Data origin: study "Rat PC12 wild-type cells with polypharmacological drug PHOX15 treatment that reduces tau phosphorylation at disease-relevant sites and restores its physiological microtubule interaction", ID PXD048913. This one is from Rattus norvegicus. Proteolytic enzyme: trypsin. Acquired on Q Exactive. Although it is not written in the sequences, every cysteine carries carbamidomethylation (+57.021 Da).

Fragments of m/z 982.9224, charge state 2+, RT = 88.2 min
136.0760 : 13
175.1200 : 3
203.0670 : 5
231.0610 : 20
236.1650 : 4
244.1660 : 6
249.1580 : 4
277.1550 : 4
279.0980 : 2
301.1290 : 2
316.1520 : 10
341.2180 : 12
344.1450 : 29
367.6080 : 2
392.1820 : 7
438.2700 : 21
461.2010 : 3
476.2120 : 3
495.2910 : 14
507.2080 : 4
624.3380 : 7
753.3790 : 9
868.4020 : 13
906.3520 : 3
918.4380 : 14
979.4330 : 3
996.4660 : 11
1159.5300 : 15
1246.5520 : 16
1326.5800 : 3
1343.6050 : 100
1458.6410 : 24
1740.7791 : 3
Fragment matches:
  244.1660 y2
  341.2180 y3
  438.2700 y4
  495.2910 y5
  624.3380 y6
  753.3790 y7
  868.4020 y8
  996.4660 y9
  1159.5300 y10
  1246.5520 y11
  1343.6050 y12
  1458.6410 y13
  231.0610 b2
  344.1450 b3
  507.2080 b4
  979.4330 y9-NH3
  1326.5800 y12-NH3
  203.0670 a2
  316.1520 a3
  249.1580 int. LY-CO
  277.1550 int. LY
  279.0980 int. YD
  392.1820 int. DLY
  476.2120 int. PSYQ
  136.0760 Imm-Y
ID: DDLYDPSYQDEEGPPPK - high
Mods: none; Elemental formula: C86H121N19O34; Calculated monoisotopic mass: 1963.8323 Da; Precursor error: -1.1 ppm; Bond coverage: 14 of 16; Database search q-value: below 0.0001; Species: Rattus norvegicus; Order not fixed by the main ion series: P16-K17